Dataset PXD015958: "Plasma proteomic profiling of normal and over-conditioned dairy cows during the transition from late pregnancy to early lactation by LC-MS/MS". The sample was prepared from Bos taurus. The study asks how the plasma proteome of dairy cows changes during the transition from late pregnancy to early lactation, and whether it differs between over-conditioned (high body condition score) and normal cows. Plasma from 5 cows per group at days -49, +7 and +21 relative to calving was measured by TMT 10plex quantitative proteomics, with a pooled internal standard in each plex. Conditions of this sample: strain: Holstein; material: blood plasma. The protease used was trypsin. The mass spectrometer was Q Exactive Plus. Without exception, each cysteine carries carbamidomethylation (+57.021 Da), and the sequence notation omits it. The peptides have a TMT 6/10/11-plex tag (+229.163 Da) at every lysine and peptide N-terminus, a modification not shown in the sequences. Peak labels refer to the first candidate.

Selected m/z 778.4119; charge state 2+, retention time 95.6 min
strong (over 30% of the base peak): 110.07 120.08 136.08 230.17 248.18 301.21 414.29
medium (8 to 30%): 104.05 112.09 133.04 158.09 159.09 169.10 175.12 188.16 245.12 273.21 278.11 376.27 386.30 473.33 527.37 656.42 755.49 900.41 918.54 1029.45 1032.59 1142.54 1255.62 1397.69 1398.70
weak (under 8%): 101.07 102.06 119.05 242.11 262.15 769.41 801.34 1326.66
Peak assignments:
102.06  imm(E)
104.05  imm(M)
112.09  imm(R-NH3)
136.08  imm(Y)
158.09  y1-NH3
175.12  y1
230.17  intact tag
245.12  y2-NH3
262.15  y2
273.21  a1
278.11  internal-YN
301.21  b1
386.30  a2
414.29  b2
527.37  b3
656.42  b4
755.49  b5
769.41  parent-H2O++
801.34  y6
900.41  y7
918.54  b6
1029.45  y8
1032.59  b7
1142.54  y9
1255.62  y10
Call: ALLEVYNMMSR
Match probability: 0.99
Chemical formula: C65[13C]4H115N16[15N]O19S2; Precursor error: -0.6 ppm; Share of listed intensity explained: 65%; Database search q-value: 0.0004; Protein match: Complement factor B (CFB, P81187); Location: 358-368; Species: Bos taurus